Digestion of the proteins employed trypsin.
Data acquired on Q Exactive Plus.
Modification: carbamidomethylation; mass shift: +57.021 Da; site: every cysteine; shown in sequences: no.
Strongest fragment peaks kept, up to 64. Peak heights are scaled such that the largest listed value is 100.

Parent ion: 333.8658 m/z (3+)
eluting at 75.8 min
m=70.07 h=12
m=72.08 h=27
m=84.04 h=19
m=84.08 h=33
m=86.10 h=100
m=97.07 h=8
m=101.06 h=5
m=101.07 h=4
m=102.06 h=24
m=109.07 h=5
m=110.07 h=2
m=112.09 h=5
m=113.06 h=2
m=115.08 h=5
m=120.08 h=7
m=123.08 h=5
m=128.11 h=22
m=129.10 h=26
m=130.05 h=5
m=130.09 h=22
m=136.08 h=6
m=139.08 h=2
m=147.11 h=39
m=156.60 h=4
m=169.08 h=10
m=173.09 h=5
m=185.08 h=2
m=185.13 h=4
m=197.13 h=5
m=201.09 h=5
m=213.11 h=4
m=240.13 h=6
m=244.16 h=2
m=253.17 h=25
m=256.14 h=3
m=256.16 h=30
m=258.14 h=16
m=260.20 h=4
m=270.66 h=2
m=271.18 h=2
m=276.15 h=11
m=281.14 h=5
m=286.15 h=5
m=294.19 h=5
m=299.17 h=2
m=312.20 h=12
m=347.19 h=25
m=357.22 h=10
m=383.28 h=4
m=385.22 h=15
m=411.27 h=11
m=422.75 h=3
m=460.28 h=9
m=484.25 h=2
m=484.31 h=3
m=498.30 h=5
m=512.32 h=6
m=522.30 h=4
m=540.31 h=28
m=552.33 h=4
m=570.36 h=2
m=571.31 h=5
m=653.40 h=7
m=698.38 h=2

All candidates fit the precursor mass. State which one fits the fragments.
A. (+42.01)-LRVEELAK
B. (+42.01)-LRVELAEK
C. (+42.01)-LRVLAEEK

Best fit: B

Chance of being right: 0.90
Fragment matches: imm. V = 72.08, imm. E-H2O = 84.04, imm. K-NH3 = 84.08, imm. L/I = 86.10, imm. E = 102.06, imm. R-NH3 = 112.09, a1 = 128.11, y1-H2O = 129.10, y1-NH3 = 130.09, y1 = 147.11, b2^2 = 156.60, internal AE-CO = 173.09, internal LA = 185.13, internal AE = 201.09, y2-H2O = 258.14, b4^2 = 270.66, y2 = 276.15, b2-H2O = 294.19, b2 = 312.20, y3 = 347.19, a3 = 383.28, internal RVE = 385.22, b3 = 411.27, y7^2 = 422.75, y4 = 460.28, internal RVEL = 498.30, a4 = 512.32, b4-H2O = 522.30, b4 = 540.31, y5-H2O = 571.31, b5 = 653.40